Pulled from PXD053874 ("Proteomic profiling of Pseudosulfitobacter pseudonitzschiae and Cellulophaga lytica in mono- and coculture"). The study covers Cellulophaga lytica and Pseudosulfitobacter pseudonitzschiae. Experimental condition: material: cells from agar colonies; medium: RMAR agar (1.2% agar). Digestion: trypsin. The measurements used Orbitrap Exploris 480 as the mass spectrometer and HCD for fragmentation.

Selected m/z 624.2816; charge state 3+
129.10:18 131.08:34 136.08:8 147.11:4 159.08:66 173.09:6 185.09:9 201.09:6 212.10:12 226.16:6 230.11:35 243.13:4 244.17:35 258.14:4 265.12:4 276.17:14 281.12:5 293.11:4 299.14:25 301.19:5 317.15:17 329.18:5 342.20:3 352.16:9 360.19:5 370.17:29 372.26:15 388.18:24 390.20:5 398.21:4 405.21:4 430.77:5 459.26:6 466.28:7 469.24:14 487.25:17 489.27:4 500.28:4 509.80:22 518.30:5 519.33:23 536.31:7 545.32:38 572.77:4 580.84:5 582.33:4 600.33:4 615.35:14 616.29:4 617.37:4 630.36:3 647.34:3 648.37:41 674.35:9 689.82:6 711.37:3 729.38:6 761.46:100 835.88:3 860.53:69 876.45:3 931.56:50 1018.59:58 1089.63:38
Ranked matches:
1. AEYEFSFEGHPNNTTK	70%
Precursor neutral mass: 1869.823 Da
Labelled peaks: 129.10 -> y1-H2O, 136.08 -> Imm-Y, 147.11 -> y1, 173.09 -> a2, 201.09 -> b2, 572.77 -> y10++, 616.29 -> y11++, 674.35 -> y6, 689.82 -> y12++, 835.88 -> y14++